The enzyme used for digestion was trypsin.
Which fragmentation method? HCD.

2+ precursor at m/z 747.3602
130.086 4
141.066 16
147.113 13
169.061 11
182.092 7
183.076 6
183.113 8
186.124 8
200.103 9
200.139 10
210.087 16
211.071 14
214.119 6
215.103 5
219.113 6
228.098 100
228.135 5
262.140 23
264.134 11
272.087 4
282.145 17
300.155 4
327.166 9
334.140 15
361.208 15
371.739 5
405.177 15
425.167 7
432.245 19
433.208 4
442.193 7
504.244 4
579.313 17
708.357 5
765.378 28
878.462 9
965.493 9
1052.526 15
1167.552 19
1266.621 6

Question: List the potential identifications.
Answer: [+42.0106]-ANVDSSIGEFAVDK - 99%

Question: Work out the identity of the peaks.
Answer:
228.098: b2+
765.378: y7+
262.140: y2+
432.245: y4+
1167.552: y11+
579.313: y5+
282.145: int(IGE-H2O)
210.087: b2-H2O+
1052.526: y10+
334.140: int(GEF)
405.177: int(GEFA)
361.208: y3+
211.071: b2-NH3+
147.113: y1+
965.493: y9+
200.103: a2+
878.462: y8+
327.166: b3+
186.124: int(NV-CO)
425.167: b4-NH3+
442.193: b4+
1266.621: y12+
219.113: int(FA)
214.119: int(NV)
215.103: int(VD)
708.357: y6+
130.086: y1-NH3+
433.208: int(FAVD)
300.155: int(IGE)

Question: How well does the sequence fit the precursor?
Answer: The calculated value is m/z 747.3596, and the resulting error is +0.9 ppm.

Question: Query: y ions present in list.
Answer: y1, y2, y3, y4, y5, y6, y7, y8, y9, y10, y11 and y12.

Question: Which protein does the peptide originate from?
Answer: Steroid 17-alpha-hydroxylase/17,20 lyase (CYP17A1, P05093), residues 375 to 388.

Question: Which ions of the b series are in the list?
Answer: b2, b3 and b4.